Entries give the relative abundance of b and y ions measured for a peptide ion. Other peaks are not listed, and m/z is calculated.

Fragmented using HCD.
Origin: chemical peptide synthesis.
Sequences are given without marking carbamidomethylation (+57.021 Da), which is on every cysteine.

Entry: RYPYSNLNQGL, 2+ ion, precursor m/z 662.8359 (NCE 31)
132.1019	160	y1
189.1234	170	y2
317.1819	120	y3
320.1717	430	b2
391.1850	40	b6++
417.2245	40	b3
431.2249	40	y4
447.7271	100	b7++
504.7485	80	b8++
568.7778	250	b9++
580.2878	410	b4
597.2885	180	b10++
667.3198	180	b5
781.3628	999	b6
894.4468	709	b7
1005.5000	40	y9
1008.4897	799	b8
1136.5483	170	b9
1193.5698	110	b10

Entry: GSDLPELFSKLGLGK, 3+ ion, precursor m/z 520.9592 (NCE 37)
145.0608	229	b2
147.1128	208	y1
159.1128	21	y3++
204.1343	302	y2
260.0877	603	b3
317.2183	94	y3
373.1718	31	b4
374.2398	364	y4
425.2633	104	y8++
481.8053	125	y9++
487.3239	291	y5
546.3266	94	y10++
594.8530	999	y11++
615.4188	166	y6
702.4509	531	y7
849.5193	780	y8
962.6033	718	y9
1091.6459	323	y10
1188.6987	94	y11

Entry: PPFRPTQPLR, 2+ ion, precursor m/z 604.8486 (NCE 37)
175.1190	999	y1
195.1128	40	b2
288.2030	20	y2
342.1812	40	b3
356.2110	100	y6++
385.2558	130	y3
412.7243	220	b7++
434.2616	60	y7++
461.2507	90	b8++
498.2823	190	b4
507.7958	70	y8++
513.3143	40	y4
517.7927	60	b9++
556.3222	390	y9++
614.3621	40	y5
696.3828	40	b6
711.4148	949	y6
824.4413	250	b7
921.4941	50	b8
1034.5781	180	b9
1111.6371	10	y9

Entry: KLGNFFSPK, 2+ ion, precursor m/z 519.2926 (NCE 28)
147.1128	71	y1
242.1863	121	b2
244.1656	534	y2
299.2078	20	b3
331.1976	202	y3
397.7134	20	b7++
478.2660	71	y4
560.3191	40	b5
625.3344	71	y5
707.3875	71	b6
739.3774	50	y6
794.4196	283	b7
796.3988	999	y7
891.4723	50	b8
909.4828	847	y8

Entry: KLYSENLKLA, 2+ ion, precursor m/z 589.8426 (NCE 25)
203.1390	300	y2
242.1863	110	b2
331.2340	90	y3
405.2496	60	b3
444.3181	10	y4
488.7767	110	b8++
492.2816	10	b4
545.3188	999	b9++
558.3610	20	y5
621.3243	40	b5
687.4036	20	y6
735.3672	60	b6
774.4356	60	y7
848.4512	340	b7
937.4989	180	y8
976.5462	180	b8
1050.5830	110	y9